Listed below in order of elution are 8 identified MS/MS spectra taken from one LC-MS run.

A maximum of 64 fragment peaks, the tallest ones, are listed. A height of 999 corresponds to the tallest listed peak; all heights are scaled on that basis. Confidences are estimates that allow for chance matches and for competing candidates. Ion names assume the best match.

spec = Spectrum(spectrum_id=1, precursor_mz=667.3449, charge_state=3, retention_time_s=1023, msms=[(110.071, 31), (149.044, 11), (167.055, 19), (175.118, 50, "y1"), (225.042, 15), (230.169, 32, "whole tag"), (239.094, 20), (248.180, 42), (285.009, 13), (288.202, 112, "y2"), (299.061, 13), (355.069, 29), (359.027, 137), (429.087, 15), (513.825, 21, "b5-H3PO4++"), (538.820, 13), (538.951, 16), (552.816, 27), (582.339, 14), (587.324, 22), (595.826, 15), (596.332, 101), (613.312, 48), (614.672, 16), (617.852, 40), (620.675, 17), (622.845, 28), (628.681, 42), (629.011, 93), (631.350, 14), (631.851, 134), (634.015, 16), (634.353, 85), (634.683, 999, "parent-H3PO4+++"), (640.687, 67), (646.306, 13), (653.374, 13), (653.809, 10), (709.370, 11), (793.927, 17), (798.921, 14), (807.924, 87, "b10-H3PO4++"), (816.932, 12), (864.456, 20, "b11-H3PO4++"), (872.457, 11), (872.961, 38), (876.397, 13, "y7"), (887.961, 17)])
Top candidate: (tmt)-VK(tmt)S(ph)RDEENSEIR
How sure: 0.85
Other candidates: none found
Monoisotopic mass: 1999.0141 Da; Mass error: -0.6 ppm; Intensity explained: 51%; From protein: Uncharacterized protein isoform X1 (zgc:113423, A0AC58IKK1)

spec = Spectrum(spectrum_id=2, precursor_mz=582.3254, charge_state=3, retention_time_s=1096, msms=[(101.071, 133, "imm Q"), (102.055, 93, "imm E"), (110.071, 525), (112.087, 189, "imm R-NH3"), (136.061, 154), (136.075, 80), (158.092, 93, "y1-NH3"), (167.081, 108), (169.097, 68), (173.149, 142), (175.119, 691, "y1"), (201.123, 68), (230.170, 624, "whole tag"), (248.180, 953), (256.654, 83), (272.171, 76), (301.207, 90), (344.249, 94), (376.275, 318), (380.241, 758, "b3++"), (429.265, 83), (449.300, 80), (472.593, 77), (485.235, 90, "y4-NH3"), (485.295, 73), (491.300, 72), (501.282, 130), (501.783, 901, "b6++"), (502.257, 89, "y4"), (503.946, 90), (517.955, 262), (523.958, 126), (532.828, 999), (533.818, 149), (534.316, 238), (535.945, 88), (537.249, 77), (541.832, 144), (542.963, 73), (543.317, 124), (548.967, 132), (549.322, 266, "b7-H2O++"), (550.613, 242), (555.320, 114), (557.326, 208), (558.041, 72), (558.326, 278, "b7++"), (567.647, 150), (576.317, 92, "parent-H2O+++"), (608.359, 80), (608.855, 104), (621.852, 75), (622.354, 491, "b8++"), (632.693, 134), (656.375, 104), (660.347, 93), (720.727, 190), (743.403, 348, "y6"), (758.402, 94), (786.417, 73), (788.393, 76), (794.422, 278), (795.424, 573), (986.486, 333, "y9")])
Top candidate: (tmt)-GK(tmt)DGADIQPTER
How sure: 0.90
Other candidates: none found
Monoisotopic mass: 1743.9521 Da; Mass error: +1.3 ppm; Intensity explained: 39%; From protein: Host cell factor 2 (hcfc2, X1WCP5)

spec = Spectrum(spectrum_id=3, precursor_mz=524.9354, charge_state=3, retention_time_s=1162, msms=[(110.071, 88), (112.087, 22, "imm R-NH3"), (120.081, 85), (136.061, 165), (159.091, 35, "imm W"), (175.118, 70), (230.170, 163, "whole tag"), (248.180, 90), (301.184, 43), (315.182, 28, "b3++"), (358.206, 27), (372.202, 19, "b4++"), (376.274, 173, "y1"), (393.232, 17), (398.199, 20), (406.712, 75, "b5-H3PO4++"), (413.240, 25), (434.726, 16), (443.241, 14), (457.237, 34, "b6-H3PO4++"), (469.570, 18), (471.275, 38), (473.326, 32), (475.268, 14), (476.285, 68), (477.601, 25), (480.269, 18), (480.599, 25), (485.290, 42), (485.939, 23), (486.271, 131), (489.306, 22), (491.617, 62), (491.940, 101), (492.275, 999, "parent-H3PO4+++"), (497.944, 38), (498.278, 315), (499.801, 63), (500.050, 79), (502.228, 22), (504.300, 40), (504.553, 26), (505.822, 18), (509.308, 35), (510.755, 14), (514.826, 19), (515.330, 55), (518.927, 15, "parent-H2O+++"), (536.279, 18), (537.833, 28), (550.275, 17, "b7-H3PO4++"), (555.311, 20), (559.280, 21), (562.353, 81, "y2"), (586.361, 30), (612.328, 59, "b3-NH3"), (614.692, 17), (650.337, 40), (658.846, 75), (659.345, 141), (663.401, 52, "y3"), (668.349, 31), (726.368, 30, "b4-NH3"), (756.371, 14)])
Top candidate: (tmt)-NRENS(ph)TWK(tmt)
How sure: 0.99
Other candidates: none found
Monoisotopic mass: 1571.7863 Da; Mass error: -1.2 ppm; Intensity explained: 42%; From protein: Metadherin a (mtdha, A0A2R8QJH1)

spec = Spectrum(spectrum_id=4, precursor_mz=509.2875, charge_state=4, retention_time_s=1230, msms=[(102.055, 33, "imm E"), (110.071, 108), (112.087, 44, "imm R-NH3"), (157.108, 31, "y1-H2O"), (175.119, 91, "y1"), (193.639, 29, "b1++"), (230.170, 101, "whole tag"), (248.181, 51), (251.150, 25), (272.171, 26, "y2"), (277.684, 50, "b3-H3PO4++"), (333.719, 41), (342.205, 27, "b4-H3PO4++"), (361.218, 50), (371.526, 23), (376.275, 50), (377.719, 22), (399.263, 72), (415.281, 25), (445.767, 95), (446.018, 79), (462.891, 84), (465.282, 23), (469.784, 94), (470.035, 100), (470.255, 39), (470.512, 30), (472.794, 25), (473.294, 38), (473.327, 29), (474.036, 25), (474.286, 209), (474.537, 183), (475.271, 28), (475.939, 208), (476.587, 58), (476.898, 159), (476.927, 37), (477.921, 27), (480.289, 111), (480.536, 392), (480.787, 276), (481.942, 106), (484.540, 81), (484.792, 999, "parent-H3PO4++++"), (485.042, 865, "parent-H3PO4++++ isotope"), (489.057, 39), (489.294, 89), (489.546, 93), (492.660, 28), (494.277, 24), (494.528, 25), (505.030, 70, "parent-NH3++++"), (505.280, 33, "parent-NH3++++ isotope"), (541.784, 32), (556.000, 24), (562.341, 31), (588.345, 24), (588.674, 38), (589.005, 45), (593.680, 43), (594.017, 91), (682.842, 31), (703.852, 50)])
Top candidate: (tmt)-RVS(ph)EELK(tmt)PERPR
How sure: 0.90
Other candidates: none found
Monoisotopic mass: 2033.1189 Da; Mass error: +1.0 ppm; Intensity explained: 39%; From protein: Vacuolar protein sorting-associated protein 72 homolog (vps72a, Q1L8X4)

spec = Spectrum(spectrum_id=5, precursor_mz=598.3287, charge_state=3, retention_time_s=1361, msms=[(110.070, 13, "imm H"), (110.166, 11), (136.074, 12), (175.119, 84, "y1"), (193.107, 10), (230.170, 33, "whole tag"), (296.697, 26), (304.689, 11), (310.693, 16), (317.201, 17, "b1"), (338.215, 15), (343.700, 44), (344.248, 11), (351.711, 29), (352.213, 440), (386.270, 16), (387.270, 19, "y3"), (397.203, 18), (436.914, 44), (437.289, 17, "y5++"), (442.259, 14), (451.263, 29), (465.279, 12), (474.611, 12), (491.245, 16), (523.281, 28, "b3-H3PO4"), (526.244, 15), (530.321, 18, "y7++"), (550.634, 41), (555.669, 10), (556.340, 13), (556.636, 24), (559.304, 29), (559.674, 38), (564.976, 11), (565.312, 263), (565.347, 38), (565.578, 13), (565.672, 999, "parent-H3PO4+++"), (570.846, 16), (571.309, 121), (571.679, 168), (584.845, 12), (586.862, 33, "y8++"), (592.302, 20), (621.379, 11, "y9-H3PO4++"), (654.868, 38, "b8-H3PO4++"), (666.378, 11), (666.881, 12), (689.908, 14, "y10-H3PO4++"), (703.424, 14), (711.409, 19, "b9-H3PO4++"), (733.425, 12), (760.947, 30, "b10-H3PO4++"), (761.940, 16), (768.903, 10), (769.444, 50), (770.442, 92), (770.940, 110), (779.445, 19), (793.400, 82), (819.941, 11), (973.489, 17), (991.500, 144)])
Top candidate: (tmt)-SHS(ph)LGEK(tmt)EIVR
How sure: 0.99
Other candidates: none found
Monoisotopic mass: 1791.9650 Da; Mass error: -0.4 ppm; Intensity explained: 38%; From protein: Synergin gamma isoform X1 (synrg, A0AC58HC52)

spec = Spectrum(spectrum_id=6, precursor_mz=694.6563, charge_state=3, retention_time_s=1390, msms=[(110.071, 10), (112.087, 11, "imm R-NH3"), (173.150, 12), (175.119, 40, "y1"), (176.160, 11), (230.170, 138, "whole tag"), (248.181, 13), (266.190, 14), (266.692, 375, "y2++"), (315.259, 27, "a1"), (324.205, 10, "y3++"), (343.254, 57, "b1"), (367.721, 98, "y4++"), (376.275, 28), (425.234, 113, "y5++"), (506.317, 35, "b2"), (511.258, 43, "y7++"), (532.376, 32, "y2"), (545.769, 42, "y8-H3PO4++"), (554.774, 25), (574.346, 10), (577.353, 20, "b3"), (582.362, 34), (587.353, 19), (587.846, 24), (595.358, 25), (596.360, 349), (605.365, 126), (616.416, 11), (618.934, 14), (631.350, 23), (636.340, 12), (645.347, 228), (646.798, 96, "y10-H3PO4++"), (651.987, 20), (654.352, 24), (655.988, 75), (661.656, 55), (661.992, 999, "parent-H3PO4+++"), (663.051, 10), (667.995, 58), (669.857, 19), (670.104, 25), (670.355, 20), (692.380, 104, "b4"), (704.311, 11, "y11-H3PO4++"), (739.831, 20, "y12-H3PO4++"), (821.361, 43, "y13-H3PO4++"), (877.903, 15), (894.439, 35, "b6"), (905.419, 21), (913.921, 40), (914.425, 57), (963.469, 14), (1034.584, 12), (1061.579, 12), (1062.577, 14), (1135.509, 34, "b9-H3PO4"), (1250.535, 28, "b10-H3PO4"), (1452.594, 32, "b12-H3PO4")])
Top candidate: (tmt)-LYADSDS(ph)GDDSDK(tmt)R
How sure: 0.95
Other candidates: none found
Monoisotopic mass: 2080.9356 Da; Mass error: +5.5 ppm; Intensity explained: 62%

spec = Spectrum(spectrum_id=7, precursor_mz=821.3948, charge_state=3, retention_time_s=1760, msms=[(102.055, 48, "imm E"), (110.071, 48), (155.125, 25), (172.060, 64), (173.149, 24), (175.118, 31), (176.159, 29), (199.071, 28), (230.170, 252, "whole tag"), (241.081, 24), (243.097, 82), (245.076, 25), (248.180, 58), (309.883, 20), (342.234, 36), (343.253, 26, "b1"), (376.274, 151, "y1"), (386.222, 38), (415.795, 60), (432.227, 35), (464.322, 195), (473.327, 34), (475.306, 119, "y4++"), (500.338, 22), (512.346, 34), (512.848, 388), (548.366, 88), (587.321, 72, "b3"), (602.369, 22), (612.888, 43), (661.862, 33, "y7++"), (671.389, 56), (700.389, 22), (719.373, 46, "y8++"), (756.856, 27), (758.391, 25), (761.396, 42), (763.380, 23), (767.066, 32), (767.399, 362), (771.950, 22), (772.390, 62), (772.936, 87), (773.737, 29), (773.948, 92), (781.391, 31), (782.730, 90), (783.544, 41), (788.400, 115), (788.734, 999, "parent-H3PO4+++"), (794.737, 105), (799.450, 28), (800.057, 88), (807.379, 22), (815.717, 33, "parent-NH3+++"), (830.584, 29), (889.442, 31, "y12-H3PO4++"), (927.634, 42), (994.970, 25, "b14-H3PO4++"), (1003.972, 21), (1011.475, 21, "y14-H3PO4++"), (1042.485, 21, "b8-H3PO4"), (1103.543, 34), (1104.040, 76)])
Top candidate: (tmt)-IEDVGS(ph)DDEEDTK(tmt)DK(tmt)
How sure: 0.90
Other candidates: none found
Monoisotopic mass: 2461.1718 Da; Mass error: -3.7 ppm; Intensity explained: 38%; From protein: Heat shock protein HSP 90-beta (hsp90ab1, O57521)

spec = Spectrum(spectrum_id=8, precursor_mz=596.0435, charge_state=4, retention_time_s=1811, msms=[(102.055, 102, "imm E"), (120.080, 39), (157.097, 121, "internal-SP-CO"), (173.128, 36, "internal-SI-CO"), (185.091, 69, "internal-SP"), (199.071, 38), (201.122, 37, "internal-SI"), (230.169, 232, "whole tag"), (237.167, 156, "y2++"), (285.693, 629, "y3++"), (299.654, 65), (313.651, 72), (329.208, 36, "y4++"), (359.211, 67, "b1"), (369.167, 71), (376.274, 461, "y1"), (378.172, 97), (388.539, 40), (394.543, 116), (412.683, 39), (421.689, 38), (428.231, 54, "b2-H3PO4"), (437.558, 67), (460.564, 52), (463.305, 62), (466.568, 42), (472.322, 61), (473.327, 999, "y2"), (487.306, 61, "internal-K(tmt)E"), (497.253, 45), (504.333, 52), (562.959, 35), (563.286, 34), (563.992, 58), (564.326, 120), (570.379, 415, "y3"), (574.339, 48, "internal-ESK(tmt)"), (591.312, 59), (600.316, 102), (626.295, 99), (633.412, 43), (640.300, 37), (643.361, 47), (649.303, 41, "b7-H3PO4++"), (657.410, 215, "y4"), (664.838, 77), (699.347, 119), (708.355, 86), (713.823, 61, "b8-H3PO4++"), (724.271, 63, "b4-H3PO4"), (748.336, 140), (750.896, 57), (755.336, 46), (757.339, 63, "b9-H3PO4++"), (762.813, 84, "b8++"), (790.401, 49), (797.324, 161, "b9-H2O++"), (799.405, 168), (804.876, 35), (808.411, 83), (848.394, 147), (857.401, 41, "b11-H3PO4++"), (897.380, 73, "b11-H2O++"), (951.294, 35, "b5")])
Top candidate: (tmt)-ES(ph)S(ph)EESK(tmt)ESISPPK(tmt)
How sure: 0.85
Other candidates: (tmt)-ES(ph)SEES(ph)K(tmt)ESISPPK(tmt) [0.10]
Monoisotopic mass: 2380.1421 Da; Mass error: +1.2 ppm; Intensity explained: 62%; From protein: Kininogen-1 isoform X1 (kng1, A0A8M2BIB3)

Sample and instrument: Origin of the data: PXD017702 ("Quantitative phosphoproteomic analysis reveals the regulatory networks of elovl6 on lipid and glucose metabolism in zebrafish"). Organism of origin: Danio rerio. The study asks how loss of the fatty acid elongase elovl6 rewires lipid and glucose metabolism in zebrafish liver. Livers of wild-type and elovl6 knockout fish (three fish pooled per sample, three samples per genotype) were analysed by transcriptomics, TMT proteomics and TMT phosphoproteomics. These runs are high-pH fractions of one TMT-labelled, phosphopeptide-enriched pool holding both genotypes. The sample: material: liver; extract: IMAC phosphopeptide enrichment; tmt mix: wild type and elovl6 knockout livers. The proteins had been digested by trypsin. MS/MS on Q Exactive Plus, fragmentation by HCD.